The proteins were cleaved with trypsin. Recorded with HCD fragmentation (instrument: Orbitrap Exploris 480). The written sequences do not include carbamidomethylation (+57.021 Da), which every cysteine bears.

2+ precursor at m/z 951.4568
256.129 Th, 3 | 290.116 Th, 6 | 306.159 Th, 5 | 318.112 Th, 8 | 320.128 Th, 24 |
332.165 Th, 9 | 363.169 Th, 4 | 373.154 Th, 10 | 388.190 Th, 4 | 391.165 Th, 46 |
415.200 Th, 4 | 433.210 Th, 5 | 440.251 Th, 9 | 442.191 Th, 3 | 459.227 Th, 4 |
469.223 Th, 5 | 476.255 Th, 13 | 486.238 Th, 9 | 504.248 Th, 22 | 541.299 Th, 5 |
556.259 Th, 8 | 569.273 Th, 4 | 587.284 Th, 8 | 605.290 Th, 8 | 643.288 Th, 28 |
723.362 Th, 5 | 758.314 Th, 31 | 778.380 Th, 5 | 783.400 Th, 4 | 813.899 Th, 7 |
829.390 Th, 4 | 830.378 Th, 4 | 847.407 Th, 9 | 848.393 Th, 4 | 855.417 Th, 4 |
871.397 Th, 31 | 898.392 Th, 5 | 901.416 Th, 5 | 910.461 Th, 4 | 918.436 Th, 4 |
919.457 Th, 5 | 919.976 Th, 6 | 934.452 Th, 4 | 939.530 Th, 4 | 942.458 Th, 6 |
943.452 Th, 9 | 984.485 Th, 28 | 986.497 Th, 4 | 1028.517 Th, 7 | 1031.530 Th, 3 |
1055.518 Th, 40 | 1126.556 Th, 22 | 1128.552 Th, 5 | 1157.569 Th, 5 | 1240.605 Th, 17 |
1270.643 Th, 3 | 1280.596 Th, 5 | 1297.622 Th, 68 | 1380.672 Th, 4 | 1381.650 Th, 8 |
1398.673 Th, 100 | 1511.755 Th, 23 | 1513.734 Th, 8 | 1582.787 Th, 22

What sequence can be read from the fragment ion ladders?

The uncharged mass of the precursor at m/z 951.4568 (2+) is 1900.899 Da.

The y series is read from the C-terminus and starts from water plus a proton (19.018):
y2 306.159: +287.141 = maybe M + R, or T + W; order not shown
y3 469.223: +163.064 = Y
y4 556.259: +87.036 = S
y5 643.288: +87.029 = S
y6 758.314: +115.026 = D
y7 871.397: +113.083 = L/I
y8 984.485: +113.088 = L/I
y9 1055.518: +71.033 = A
y10 1126.556: +71.038 = A
y11 1240.605: +114.049 = N
y12 1297.622: +57.017 = G
y13 1398.673: +101.051 = T
y14 1511.755: +113.082 = L/I
y15 1582.787: +71.032 = A
From the last y ion to the whole peptide (MH+): 319.12 = an unassigned stretch

b ladder (N-terminus first), start = proton (1.007):
b(n) 320.128: +319.121 = an unassigned stretch
b(n) 391.165: +71.037 = A
b(n) 504.248: +113.083 = L/I
b(n) 605.290: +101.042 = T
b(n) 847.407: +242.117 = maybe E + L/I, or N + Q; order not shown
b(n) 918.436: +71.029 = A
b(n) 1031.530: +113.094 = L/I

So far the sequence reads (319.121 Da)ALTGNAALLDSSY(287.141 Da), with masses in place of the unread parts. Each L may be isoleucine.

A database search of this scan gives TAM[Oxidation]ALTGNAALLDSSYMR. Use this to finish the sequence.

The gap of 319.121 is TAM[Oxidation], calculated 319.120.
The gap of 287.141 is MR, calculated 287.142.
Calculated mass 1900.902 Da; observed 1900.899 Da.

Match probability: 0.99
Explained peaks:
| m/z | ion |
|---|---|
| 256.129 | b3-CH4SO |
| 290.116 | AM[Oxidation]A internal |
| 306.159 | y2 |
| 320.128 | b3 |
| 332.165 | M[Oxidation]AL internal |
| 363.169 | a4 |
| 373.154 | b4-H2O |
| 391.165 | b4 |
| 433.210 | M[Oxidation]ALT internal |
| 440.251 | b5-CH4SO |
| 469.223 | y3 |
| 476.255 | a5 |
| 486.238 | b5-H2O |
| 504.248 | b5 |
| 541.299 | b6-CH4SO |
| 556.259 | y4 |
| 587.284 | b6-H2O |
| 605.290 | b6 |
| 643.288 | y5 |
| 758.314 | y6 |
| 783.400 | b9-CH4SO |
| 829.390 | b9-H2O |
| 830.378 | b9-NH3 |
| 847.407 | b9 |
| 871.397 | y7 |
| 901.416 | b10-NH3 |
| 918.436 | b10 |
| 919.457 | p-CH4SO++ |
| 942.458 | p-H2O++ |
| 984.485 | y8 |
| 1031.530 | b11 |
| 1055.518 | y9 |
| 1126.556 | y10 |
| 1240.605 | y11 |
| 1280.596 | y12-NH3 |
| 1297.622 | y12 |
| 1380.672 | y13-H2O |
| 1381.650 | y13-NH3 |
| 1398.673 | y13 |
| 1511.755 | y14 |
| 1582.787 | y15 |